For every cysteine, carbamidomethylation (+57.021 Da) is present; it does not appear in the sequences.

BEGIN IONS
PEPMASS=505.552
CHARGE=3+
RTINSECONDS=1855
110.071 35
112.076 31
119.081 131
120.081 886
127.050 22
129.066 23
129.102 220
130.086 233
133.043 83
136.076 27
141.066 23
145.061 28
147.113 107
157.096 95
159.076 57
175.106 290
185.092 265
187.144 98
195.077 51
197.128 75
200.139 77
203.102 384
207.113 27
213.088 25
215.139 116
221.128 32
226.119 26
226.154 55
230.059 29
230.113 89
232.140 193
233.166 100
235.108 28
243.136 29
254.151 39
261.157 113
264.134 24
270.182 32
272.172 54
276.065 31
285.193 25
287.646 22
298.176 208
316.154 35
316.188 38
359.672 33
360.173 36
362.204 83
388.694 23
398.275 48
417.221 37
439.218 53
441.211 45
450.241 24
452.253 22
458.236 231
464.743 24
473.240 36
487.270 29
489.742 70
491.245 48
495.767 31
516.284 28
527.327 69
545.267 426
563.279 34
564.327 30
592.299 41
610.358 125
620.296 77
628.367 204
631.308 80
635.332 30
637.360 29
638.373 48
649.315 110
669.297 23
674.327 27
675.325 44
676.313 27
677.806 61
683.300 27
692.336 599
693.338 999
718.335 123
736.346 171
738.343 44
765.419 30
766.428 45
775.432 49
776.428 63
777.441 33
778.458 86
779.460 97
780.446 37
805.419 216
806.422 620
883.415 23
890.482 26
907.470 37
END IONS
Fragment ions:
* 120.081 = Imm-F
* 133.043 = a1
* 232.140 = y2
* 243.136 = y4-H2O^2
* 276.065 = b2
* 388.694 = y6^2
* 439.218 = y7^2
* 489.742 = y8^2
* 563.279 = y9^2
* 620.296 = y10^2
* 669.297 = y11-NH3^2
* 677.806 = y11^2
Assignment: CDNFTTSWRDGR - 99%
Modified residues: only the fixed ones
Calculated mass: 1513.6368 Da
Matched intensity: 15%
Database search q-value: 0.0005
Species: Mus musculus
Observed mass: 1513.634 Da
Likely co-fragmented peptide: TTIFSPEGR (2+), giving b2 203.102, b3 316.188, y4 458.236, y5 545.267, y6 692.336, y7 805.419

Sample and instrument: Species in the dataset: Homo sapiens and Mus musculus. Conditions of this sample: strain: C57BL/6; material: cerebellum; genotype: wild type; extract: whole tissue lysate (8 M urea); method: Orbitrap Exploris 480. Protein cleavage by trypsin. MS/MS fragmentation: HCD.